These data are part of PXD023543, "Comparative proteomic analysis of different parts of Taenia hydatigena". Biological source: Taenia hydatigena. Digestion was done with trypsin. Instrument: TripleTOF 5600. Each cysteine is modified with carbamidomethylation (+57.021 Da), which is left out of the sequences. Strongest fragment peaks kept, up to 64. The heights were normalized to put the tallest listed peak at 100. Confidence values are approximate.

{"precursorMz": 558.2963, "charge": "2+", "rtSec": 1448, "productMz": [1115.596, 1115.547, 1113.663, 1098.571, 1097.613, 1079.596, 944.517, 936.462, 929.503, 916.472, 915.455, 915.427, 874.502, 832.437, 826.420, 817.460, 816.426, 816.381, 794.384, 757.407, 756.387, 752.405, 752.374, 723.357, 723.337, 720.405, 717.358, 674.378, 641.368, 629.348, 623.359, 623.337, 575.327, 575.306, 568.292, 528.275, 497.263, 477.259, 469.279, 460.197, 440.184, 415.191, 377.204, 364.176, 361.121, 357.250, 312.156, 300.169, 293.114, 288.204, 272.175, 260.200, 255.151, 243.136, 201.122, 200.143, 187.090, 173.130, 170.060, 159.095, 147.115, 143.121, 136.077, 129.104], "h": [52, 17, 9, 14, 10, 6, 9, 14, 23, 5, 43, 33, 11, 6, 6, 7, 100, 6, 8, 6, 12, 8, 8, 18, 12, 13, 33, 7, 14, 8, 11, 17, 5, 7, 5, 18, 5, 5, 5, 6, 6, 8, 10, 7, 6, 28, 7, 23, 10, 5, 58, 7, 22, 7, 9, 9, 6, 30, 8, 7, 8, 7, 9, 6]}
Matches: {"WIVCAEPLK": "99%"}
Mods: only the fixed ones; Molecular formula: C52H82N12O13S; Intensity explained: 37%; Bond coverage: 6 of 8; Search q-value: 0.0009; Neutral mass: 1114.578 Da
Peak labels: 816.426 y7, 272.175 a2, 1115.596 parent, 717.358 y6, 357.250 y3, 300.169 b2, 929.503 y8, 147.115 y1, 260.200 y2